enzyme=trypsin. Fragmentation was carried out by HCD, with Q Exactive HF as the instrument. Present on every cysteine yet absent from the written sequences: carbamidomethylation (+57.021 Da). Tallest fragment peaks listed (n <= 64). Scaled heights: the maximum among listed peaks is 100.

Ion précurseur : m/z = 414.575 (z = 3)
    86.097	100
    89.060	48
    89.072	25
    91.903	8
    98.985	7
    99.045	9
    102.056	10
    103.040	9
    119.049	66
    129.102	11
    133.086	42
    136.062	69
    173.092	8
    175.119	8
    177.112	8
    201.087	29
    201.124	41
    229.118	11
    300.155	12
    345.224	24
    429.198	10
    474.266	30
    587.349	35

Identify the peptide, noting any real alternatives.
DIAEILLEGLR (confidence 99%)

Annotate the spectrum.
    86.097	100 L/I immonium
    89.060	48 n/a
    89.072	25 n/a
    91.903	8 n/a
    98.985	7 n/a
    99.045	9 n/a
    102.056	10 E immonium
    103.040	9 n/a
    119.049	66 n/a
    129.102	11 n/a
    133.086	42 n/a
    136.062	69 n/a
    173.092	8 internal AE-CO
    175.119	8 y1
    177.112	8 n/a
    201.087	29 internal AE
    201.124	41 a2
    229.118	11 b2
    300.155	12 b3
    345.224	24 y3
    429.198	10 b4
    474.266	30 y4
    587.349	35 y5

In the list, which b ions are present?
b2, b3 and b4.

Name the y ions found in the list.
y1, y3, y4 and y5.